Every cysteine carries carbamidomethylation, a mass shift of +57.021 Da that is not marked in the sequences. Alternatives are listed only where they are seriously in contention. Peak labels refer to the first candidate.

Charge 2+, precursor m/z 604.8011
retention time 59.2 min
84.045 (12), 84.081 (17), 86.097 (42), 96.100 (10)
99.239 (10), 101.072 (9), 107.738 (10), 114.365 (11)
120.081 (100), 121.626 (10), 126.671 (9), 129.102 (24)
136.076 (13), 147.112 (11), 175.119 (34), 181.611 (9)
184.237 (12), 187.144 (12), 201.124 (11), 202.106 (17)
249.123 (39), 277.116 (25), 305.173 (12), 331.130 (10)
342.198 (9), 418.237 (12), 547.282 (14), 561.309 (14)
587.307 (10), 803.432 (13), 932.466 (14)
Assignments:
175.12,y_1
561.31,y_4
803.43,y_6
932.47,y_7
277.12,b_2
249.12,a_2
86.10,imm L/I
120.08,imm F
Best match: FEELETWVR
Probability correct: 98%
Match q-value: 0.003
Source protein: Rieske domain-containing protein (ASPBRDRAFT_43625, A0A1L9UKJ0)
Residues: 329-337
Precursor neutral mass: 1207.588 Da

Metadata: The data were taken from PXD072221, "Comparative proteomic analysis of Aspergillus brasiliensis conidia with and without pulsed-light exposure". Sample species: Aspergillus brasiliensis CBS 101740. Experimental condition: strain: CBS 101740; material: conidia; treatment: pulsed light; dose: 1.24 J/cm2. Digestion enzyme: trypsin. The measurements were made on Q Exactive HF.